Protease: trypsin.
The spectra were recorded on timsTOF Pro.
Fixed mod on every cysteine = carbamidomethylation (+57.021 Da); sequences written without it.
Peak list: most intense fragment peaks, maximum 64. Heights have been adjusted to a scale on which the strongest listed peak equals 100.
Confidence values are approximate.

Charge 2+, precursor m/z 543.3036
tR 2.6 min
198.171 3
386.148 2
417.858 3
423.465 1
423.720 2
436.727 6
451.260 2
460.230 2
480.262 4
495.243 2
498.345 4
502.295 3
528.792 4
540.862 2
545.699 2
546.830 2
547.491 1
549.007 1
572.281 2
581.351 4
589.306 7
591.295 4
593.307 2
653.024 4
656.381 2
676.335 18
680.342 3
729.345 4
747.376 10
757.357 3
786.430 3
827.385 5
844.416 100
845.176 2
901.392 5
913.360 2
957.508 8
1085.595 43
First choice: KLPASQQASR
Match confidence: near certain, 99%
PTMs: none | Calculated monoisotopic mass: 1084.5989 Da | Cleavages seen: 5 of 9 | Neutral mass: 1084.593 Da
Fragment ions:
572.281,y5-NH3
589.306,y5
676.335,y6
747.376,y7
827.385,y8-NH3
844.416,y8
957.508,y9